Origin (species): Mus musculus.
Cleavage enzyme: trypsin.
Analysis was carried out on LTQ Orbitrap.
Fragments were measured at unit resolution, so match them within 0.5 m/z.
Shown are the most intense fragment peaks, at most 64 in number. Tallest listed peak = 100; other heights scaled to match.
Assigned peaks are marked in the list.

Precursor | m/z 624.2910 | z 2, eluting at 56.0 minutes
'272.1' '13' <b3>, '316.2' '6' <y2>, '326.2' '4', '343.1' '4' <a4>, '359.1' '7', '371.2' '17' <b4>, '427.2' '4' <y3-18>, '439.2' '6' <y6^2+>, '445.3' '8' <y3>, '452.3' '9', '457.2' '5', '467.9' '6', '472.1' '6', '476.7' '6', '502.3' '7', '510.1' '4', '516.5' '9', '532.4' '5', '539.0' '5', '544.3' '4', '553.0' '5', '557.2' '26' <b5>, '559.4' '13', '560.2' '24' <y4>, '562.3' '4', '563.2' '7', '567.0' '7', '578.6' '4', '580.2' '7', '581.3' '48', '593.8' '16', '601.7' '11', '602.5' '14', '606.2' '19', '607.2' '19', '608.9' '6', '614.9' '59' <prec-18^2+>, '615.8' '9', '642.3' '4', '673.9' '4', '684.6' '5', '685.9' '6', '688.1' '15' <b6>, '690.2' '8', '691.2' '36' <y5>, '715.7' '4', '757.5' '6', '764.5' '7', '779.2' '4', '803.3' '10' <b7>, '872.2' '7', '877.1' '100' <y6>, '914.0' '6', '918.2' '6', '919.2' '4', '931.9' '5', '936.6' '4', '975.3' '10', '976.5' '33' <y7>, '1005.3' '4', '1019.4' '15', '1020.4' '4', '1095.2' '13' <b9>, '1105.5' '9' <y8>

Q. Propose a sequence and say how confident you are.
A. AAEVWMDEYK[+6.0201]
Certainty: very strong, 99%
Also possible: nothing close

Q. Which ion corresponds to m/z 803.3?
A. That's b7 at m/z 803.3, in other words the first 7 residues (AAEVWMD), charge 1+.

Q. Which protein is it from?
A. Polypeptide N-acetylgalactosaminyltransferase 4 (Galnt4, O08832), residues 382 to 391 (other genes whose proteins hold it: 1).

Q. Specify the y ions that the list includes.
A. y2, y3, y4, y5, y6, y7 and y8.

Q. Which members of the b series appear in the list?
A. b3, b4, b5, b6, b7 and b9.